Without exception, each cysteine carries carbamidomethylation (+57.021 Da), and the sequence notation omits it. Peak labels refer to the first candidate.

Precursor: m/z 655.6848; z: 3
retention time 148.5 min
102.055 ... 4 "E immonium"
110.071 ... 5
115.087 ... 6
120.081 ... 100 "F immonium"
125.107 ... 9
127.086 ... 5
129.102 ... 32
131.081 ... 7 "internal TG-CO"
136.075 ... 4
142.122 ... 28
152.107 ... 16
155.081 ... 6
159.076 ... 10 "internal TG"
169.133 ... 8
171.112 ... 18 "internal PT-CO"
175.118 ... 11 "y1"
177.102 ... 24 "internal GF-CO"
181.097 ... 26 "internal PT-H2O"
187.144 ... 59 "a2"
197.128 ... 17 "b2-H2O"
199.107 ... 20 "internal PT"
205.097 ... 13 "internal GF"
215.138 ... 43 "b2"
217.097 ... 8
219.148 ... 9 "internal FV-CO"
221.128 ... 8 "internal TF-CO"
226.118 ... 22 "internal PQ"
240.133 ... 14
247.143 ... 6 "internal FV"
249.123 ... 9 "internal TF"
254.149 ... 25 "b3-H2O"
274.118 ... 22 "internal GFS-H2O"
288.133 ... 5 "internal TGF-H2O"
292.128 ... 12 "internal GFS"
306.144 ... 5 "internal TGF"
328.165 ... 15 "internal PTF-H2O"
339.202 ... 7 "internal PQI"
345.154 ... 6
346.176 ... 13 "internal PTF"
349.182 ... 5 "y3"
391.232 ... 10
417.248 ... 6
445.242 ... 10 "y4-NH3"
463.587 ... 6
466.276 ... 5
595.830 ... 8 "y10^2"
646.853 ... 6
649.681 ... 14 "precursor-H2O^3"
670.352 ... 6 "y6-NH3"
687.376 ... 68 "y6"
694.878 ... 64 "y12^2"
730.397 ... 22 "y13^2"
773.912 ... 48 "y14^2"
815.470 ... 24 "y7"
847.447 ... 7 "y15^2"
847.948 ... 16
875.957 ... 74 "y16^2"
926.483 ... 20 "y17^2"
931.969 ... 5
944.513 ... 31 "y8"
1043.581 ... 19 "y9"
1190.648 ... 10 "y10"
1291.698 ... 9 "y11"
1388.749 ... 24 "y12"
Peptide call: LTGFSAPTFVEKPQISSR - 99%
PTMs: none
Precursor mass error: -2.1 ppm
Bonds covered: 14 of 17
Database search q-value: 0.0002
Taxon: Brugia malayi
Precursor neutral mass: 1964.033 Da

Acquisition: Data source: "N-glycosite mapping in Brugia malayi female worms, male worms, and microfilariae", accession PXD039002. The specimen is from Brugia malayi. The sample: material: whole worms; time: adult male; treatment: PNGase F deglycosylation in 18O water; extract: total tryptic peptides (no enrichment). Enzyme: trypsin. Recorded on Q Exactive.